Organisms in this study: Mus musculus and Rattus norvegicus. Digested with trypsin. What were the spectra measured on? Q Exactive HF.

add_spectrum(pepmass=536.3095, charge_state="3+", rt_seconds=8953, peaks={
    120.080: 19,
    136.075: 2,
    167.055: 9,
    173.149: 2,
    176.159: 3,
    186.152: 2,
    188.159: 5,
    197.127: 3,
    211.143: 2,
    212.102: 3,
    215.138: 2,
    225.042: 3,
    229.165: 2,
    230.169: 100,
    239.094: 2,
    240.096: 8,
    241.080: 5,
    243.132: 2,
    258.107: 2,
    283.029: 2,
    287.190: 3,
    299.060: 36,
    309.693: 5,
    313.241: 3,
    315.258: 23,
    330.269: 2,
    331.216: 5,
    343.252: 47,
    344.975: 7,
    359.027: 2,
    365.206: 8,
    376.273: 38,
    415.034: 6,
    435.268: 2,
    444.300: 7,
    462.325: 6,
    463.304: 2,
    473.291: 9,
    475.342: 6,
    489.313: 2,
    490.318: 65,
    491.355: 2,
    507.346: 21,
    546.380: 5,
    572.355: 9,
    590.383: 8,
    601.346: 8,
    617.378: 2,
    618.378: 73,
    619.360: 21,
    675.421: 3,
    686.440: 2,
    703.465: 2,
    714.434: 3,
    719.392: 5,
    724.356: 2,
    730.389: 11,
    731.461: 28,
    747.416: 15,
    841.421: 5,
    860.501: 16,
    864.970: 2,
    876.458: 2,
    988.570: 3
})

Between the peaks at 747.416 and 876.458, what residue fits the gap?
The two peaks differ by 129.042; this matches glutamate (E), residue mass 129.043.

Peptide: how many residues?
Length: 9 residues.

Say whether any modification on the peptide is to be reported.
Yes, list a TMT 6/10/11-plex tag on the N-terminus and a TMT 6/10/11-plex tag on K9.

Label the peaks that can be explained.
y1 +K[TMT6plex] (376.273), y3 +EN (619.360), y4 +Q (747.416), y5 +E (876.458), b1 +[TMT6plex]-I (343.252), b2 +F (490.318), b3 +Q (618.378), b4 +L (731.461), b5 +E (860.501), b6 +Q (988.570), y2-NH3 (473.291), y4-NH3 (730.389), y4-H2O++ (365.206), b3-NH3 (601.346), b4-NH3 (714.434), a1 (315.258), a2 (462.325), a3 (590.383), a4 (703.465), internal-LE-CO (215.138), internal-EQ-H2O (240.096), internal-LE (243.132), internal-EQ (258.107), imm F (120.080), cleaved tag (230.169)

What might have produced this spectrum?
1. [TMT6plex]-IFQLEQENK[TMT6plex] 99%

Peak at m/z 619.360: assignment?
The peak at m/z 619.360 is y3: the last 3 residues (ENK), charge 1+.